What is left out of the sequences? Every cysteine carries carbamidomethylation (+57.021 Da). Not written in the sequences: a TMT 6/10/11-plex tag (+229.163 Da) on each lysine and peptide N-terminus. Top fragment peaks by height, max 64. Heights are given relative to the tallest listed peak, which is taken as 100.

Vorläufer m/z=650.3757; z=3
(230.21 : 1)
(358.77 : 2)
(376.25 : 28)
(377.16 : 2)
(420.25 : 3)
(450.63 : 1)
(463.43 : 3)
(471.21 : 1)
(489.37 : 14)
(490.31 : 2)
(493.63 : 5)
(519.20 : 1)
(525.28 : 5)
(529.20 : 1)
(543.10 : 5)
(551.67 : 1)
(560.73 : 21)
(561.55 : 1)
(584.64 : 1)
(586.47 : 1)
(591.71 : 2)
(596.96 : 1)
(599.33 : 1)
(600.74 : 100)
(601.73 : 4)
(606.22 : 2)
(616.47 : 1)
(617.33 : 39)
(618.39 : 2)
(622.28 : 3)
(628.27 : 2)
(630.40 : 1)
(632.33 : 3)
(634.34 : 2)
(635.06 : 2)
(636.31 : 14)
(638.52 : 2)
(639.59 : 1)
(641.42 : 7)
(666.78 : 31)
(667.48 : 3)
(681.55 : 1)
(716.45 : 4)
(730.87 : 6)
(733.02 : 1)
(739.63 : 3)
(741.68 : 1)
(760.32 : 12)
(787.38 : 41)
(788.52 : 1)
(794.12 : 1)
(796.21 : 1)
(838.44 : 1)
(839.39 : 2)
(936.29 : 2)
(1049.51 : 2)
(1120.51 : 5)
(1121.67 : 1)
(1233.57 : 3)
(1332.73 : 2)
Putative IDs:
* TNFDNDIALVQLK (prob. 99%)
Modifications: only the fixed ones
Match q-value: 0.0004
Identified fragments:
mz,ion
376.25,y1
377.16,y1+i
489.37,y2
490.31,y2+i
525.28,b7(2+)
560.73,b8(2+)
617.33,y3 or b9(2+)
666.78,b10(2+)
716.45,y4
730.87,b11(2+)
787.38,b12(2+)
1049.51,b7
1120.51,b8
1121.67,b8+i
1233.57,b9

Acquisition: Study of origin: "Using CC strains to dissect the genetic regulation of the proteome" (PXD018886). The sample derives from Mus musculus. The sample: material: liver; strain: Collaborative Cross inbred strains (mixed); mixed: 10 Collaborative Cross mice of both sexes plus pooled reference channel. The peptides come from proteins digested with trypsin. Acquisition: CID on Orbitrap Fusion Lumos. Fragments were measured at unit resolution, so match them within 0.5 m/z.